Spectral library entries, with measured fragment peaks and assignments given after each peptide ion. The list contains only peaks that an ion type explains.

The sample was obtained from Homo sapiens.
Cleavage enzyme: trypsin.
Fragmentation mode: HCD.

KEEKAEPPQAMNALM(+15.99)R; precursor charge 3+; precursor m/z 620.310
101.071 ... 28 (Q immonium)
102.056 ... 41 (E immonium)
104.053 ... 15 (M immonium)
158.092 ... 14 (y1-NH3)
175.119 ... 68 (y1)
240.134 ... 50 (b2-H2O)
258.144 ... 21 (b2)
323.172 ... 28 (internal-PPQ)
329.183 ... 16 (internal-EKA)
371.239 ... 16 (y3-CH4SO)
398.199 ... 16 (b7-NH3²⁺)
406.711 ... 30 (b7²⁺)
442.280 ... 21 (y4-CH4SO)
455.239 ... 17 (b8²⁺)
506.279 ... 34 (y4)
519.269 ... 23 (b9²⁺)
540.784 ... 40 (y10-CH4SO²⁺)
554.788 ... 14 (b10²⁺)
555.285 ... 15 (b10²⁺ iso1)
556.321 ... 68 (y5-CH4SO)
568.310 ... 22 (b5-H2O)
572.787 ... 28 (y10²⁺)
687.359 ... 62 (y6-CH4SO)
697.356 ... 17 (b6-H2O)
698.335 ... 14 (b6-NH3)
715.364 ... 32 (b6)
751.362 ... 34 (y6)
758.398 ... 100 (y7-CH4SO)
812.412 ... 17 (b7)
822.395 ... 35 (y7)
886.453 ... 27 (y8-CH4SO)
950.453 ... 14 (y8)
983.508 ... 34 (y9-CH4SO)
1080.564 ... 17 (y10-CH4SO)
Est. probability: 85%
Runners-up: KEEKAEPPQAM(+15.99)NALMR (10%)

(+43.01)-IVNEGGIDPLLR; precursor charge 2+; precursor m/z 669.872
102.055 ... 3 (E immonium)
129.102 ... 55 (a1)
157.097 ... 42 (b1)
175.119 ... 20 (y1)
211.143 ... 3 (internal-PL)
214.118 ... 15 (internal-VN)
216.098 ... 3 (internal-NE-CO)
226.082 ... 4 (internal-NE-H2O)
244.092 ... 17 (internal-NE)
256.166 ... 10 (b2)
288.204 ... 3 (y2)
301.117 ... 2 (internal-NEG)
343.162 ... 4 (internal-VNE)
481.312 ... 3 (y4-NH3)
498.339 ... 100 (y4)
613.363 ... 9 (y5)
783.466 ... 7 (y7)
840.492 ... 28 (y8)
969.528 ... 7 (y9)
1083.584 ... 12 (y10)
1182.649 ... 2 (y11)
1183.643 ... 3 (y11 iso1)
Est. probability: 99%

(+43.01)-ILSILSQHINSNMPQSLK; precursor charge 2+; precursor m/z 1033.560
147.113 ... 10 (y1)
157.097 ... 13 (b1)
226.119 ... 12 (internal-PQ)
270.182 ... 25 (b2)
295.139 ... 13 (internal-PQS-H2O)
296.197 ... 13 (internal-LSI-H2O)
313.150 ... 12 (internal-PQS)
314.207 ... 8 (internal-LSI)
339.203 ... 69 (b3-H2O)
347.228 ... 18 (y3)
357.214 ... 31 (b3)
452.287 ... 77 (b4-H2O)
470.299 ... 33 (b4)
572.341 ... 100 (y5)
583.381 ... 17 (b5)
703.385 ... 20 (y6)
742.364 ... 10 (y13²⁺)
742.870 ... 12 (y13²⁺ iso1)
798.908 ... 10 (y14²⁺)
799.413 ... 11 (y7-H2O)
817.422 ... 10 (y7)
898.969 ... 13 (y16²⁺)
899.473 ... 17 (y16²⁺ iso1)
904.458 ... 22 (y8)
935.535 ... 19 (b8)
955.517 ... 29 (y17²⁺)
1018.499 ... 50 (y9)
1025.052 ... 28 (prec-NH3²⁺)
1048.624 ... 19 (b9)
1131.587 ... 33 (y10)
1268.643 ... 59 (y11)
1363.738 ... 17 (b12)
1379.674 ... 16 (y12-NH3)
1396.700 ... 9 (y12)
1397.715 ... 13 (y12 iso1)
1477.754 ... 9 (b13-NH3)
1483.734 ... 55 (y13)
1494.778 ... 42 (b13)
1495.783 ... 42 (b13 iso1)
1596.811 ... 30 (y14)
1597.822 ... 41 (y14 iso1)
Est. probability: 99%